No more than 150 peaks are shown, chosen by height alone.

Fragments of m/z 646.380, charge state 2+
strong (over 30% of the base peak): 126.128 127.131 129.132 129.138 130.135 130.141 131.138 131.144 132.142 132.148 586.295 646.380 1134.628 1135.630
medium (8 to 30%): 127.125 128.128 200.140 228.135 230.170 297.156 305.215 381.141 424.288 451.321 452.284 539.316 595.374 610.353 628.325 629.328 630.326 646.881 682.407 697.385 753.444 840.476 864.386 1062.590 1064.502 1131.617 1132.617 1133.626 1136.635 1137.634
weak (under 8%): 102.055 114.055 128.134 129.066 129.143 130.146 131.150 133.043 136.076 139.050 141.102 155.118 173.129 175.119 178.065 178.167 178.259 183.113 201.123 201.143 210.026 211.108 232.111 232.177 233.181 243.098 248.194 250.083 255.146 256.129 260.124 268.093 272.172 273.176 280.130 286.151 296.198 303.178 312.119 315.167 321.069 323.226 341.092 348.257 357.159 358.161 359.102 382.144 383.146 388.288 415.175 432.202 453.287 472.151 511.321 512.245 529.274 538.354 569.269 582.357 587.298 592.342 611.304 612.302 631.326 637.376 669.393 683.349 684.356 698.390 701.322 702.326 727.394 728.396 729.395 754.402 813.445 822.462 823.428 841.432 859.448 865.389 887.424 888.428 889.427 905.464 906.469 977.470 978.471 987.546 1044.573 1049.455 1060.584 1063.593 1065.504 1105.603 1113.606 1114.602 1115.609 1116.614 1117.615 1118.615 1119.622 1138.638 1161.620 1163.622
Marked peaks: precursor++ at 646.38, reporter at 130.14, reporter at 129.13, reporter at 131.14, reporter at 131.14, reporter at 129.14, reporter at 132.14, reporter at 130.14, reporter at 132.15, reporter at 127.13, reporter at 126.13, reporter at 128.13, precursor++ 13C at 646.88, reporter at 127.13, y6+ at 840.48, b1+ at 452.28, y4+ at 682.41, intact tag at 305.22, y3+ at 595.37, b2+ at 539.32, y1+ at 451.32, a1+ at 424.29, b3+ at 610.35, y5+ at 753.44, b4+ at 697.39, y2+ at 538.35, b6+ at 841.43, b5+ at 754.40, precursor-H2O++ at 637.38, a3+ at 582.36, reporter at 128.13, a6+ at 813.45, b3-H2O+ at 592.34, a4+ at 669.39, a2+ at 511.32, b1+ 13C at 453.29, reporter at 129.14, b4+ 13C at 698.39, reporter at 130.15, y6-H2O+ at 822.46, reporter at 131.15, b6-H2O+ at 823.43
Candidate: (+304.21)-FSASGSK(+304.21) - 99%
Molecular formula: C45[13C]14H96N10[15N]4O17; Share of listed intensity explained: 57%; Backbone bonds with an ion: 6 of 6; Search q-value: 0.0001; Residues whose order the peaks leave open: none

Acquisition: Derived from Mus musculus. Digest: trypsin. Instrument: Orbitrap Fusion Lumos; fragmentation: HCD.